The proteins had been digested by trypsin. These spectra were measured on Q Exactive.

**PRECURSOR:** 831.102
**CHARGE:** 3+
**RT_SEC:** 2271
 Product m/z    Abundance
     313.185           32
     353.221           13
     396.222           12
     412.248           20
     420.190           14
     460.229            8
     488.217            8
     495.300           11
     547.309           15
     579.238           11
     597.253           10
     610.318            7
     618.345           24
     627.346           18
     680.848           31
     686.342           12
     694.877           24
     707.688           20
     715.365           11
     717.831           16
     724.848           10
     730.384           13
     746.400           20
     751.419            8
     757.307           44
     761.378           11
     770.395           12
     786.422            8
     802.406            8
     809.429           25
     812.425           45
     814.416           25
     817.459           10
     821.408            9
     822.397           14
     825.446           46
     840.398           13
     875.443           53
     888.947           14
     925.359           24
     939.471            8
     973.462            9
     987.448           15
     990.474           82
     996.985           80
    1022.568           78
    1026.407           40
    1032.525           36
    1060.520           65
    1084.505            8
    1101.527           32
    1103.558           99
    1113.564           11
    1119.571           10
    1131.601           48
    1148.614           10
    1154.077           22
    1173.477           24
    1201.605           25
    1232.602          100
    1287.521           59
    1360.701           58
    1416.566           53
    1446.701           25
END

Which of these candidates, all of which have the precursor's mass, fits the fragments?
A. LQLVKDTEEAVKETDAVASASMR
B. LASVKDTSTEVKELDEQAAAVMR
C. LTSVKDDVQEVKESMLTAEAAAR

B - LASVKDTSTEVKELDEQAAAVMR. Tally of matched b and y ions: 0 for A, 18 for B and 0 for C.

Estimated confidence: near certain
Ions assigned:
1232.602  y11
1103.558  y10
990.474  y9
996.985  y18^2
1360.701  y12
875.443  y8
1131.601  b11
1032.525  b10
680.848  y12^2
618.345  y6
694.877  b13^2
1154.077  y21^2
746.400  y7
547.309  y5
888.947  y16^2
730.384  y13^2
353.221  b4-H2O
751.419  b14^2
939.471  y17^2